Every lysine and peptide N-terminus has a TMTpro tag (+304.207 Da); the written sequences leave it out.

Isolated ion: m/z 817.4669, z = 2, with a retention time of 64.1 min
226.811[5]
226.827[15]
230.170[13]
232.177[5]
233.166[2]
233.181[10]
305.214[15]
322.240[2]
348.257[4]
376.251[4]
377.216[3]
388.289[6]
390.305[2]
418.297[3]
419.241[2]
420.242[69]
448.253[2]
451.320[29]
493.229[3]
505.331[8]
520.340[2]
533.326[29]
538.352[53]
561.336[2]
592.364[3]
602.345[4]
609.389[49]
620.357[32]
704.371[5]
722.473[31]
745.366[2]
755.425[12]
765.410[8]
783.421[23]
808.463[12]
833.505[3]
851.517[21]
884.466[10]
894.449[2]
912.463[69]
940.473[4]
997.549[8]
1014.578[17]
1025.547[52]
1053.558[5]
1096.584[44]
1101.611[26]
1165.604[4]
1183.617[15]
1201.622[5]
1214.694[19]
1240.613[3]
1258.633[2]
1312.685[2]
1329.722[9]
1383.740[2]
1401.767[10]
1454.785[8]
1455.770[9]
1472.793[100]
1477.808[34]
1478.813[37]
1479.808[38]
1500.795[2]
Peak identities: 451.320 -> y1 +K, 538.352 -> y2 +S, 609.389 -> y3 +A, 722.473 -> y4 +L, 851.517 -> y5 +E, 1014.578 -> y6 +Y, 1101.611 -> y7 +S, 1214.694 -> y8 +I, 420.242 -> b1 +D, 533.326 -> b2 +I, 620.357 -> b3 +S, 783.421 -> b4 +Y, 912.463 -> b5 +E, 1025.547 -> b6 +L, 1096.584 -> b7 +A, 1183.617 -> b8 +S, 520.340 -> y2-H2O, 833.505 -> y5-H2O, 997.549 -> y6-NH3, 602.345 -> b3-H2O, 765.410 -> b4-H2O, 894.449 -> b5-H2O, 1165.604 -> b8-H2O, 505.331 -> a2, 592.364 -> a3, 755.425 -> a4, 884.466 -> a5, 808.463 -> p-H2O++, 493.229 -> internal-ISYE, 305.214 -> cleaved tag
ID: DISYELASK
ID confidence: 99%
Also possible: none close
Calculated monoisotopic mass: 1632.9220 Da
Mass error: -1.7 ppm
Share of listed intensity explained: 65%
Bonds covered: 8 of 8
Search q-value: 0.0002
Species: Bdellovibrio bacteriovorus
Observed mass: 1632.919 Da

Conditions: Sample origin: Bdellovibrio bacteriovorus HD100. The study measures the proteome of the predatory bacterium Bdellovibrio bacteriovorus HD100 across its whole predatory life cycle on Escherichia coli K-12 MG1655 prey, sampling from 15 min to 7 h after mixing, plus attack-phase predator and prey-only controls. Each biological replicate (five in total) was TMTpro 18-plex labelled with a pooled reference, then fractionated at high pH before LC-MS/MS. The proteins had been digested by trypsin. The measurements were made on Orbitrap Fusion Lumos.